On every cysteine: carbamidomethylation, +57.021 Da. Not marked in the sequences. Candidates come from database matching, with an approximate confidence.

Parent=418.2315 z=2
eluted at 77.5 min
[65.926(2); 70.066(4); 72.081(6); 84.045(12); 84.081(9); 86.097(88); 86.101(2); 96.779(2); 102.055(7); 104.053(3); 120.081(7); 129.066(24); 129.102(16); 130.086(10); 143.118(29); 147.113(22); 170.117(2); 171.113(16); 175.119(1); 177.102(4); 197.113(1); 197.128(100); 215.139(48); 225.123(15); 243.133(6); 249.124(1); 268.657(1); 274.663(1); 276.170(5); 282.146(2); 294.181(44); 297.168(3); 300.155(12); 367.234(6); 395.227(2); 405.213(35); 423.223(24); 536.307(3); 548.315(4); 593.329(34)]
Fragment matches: imm(E-H2O) at 84.045; imm(K-NH3) at 84.081; imm(L/I) at 86.097; a(1) at 102.055; imm(F) at 120.081; y(1)-H2O at 129.102; y(1)-NH3 at 130.086; int. IG-CO at 143.118; y(1) at 147.113; int. IG at 171.113; a(2) at 215.139; b(2)-H2O at 225.123; b(2) at 243.133; y(4)++ at 268.657; y(2)-H2O at 276.170; b(3)-H2O at 282.146; y(2) at 294.181; y(5)++ at 297.168; b(3) at 300.155; b(4)-H2O at 395.227; y(3)-H2O at 405.213; y(3) at 423.223; y(4) at 536.307; y(5) at 593.329
Shortlist:
  EIGLEFK (prob. 80%)
  ELGLEFK (prob. 20%)

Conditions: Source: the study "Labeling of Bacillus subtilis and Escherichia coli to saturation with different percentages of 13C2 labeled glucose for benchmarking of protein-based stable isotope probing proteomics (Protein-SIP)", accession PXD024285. The study covers Escherichia coli and Bacillus subtilis subsp. subtilis 6051-HGW. Recorded for this sample: strain: K12; material: cells; medium: M9 minimal medium with glucose; treatment: glucose-2-13C labeling; dose: 0% 13C2 glucose (natural abundance). Digestion enzyme: trypsin. MS/MS on Q Exactive Plus, fragmentation by HCD.